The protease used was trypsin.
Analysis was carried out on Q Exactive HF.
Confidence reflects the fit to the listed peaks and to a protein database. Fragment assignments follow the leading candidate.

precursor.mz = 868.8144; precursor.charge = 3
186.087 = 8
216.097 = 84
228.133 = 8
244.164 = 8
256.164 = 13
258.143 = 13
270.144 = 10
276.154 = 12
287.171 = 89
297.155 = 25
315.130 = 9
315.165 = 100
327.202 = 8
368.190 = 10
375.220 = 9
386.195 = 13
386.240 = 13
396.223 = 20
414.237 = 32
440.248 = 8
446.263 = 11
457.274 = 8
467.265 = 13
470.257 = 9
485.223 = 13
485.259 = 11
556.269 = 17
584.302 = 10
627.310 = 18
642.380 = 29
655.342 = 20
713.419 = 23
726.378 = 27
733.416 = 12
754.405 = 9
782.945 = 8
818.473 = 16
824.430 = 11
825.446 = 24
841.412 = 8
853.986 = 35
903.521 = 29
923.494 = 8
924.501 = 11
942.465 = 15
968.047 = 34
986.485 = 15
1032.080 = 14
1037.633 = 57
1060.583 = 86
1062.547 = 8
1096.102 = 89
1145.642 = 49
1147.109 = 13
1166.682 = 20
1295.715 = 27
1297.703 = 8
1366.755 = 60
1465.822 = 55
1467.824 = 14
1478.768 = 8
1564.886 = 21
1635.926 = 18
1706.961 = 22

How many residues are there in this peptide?
Residues: 27.

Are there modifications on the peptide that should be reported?
None.

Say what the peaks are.
y2 +EK 276.15, y3 +V 375.22, y4 +A 446.26, y6 +PV 642.38, y7 +A 713.42, y10 +PKV 1037.63, y11 +E 1166.68, y12 +E 1295.72, y13 +A 1366.76, y14 +V 1465.82, y14^2 733.42, y15 +V 1564.89, y15^2 782.95, y16 +A 1635.93, y16^2 818.47, y17 +A 1706.96, y17^2 853.99, y18^2 +V 903.52, y19^2 +E 968.05, y20^2 +Q 1032.08, y21^2 +G 1060.58, y22^2 +A 1096.10, y23^2 +V 1145.64, b3 +SAG 216.10, b4 +V 315.17, b5 +V 414.24, y2-H2O 258.14, b4-H2O 297.16, b5-H2O 396.22, b6-H2O 467.27, a4 287.17, a5 386.24, internal-GQ 186.09, internal-AGV 228.13, internal-GVV 256.16, internal-GQE 315.13, internal-AGVV 327.20

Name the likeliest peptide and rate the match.
SAGVVAGQEVAAVVAEEPKVAPVAVEK (prob. 99%)

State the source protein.
Uncharacterized protein (A0A7M7IMA8), residues 364 to 390.

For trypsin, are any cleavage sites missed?
1 (after K19).

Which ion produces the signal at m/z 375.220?
The peak at m/z 375.220 is assigned to y3, which represents the last 3 residues (VEK), charge 1+.

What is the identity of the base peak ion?
m/z 315.165 corresponds to b4, i.e. the first 4 residues (SAGV), charge 1+.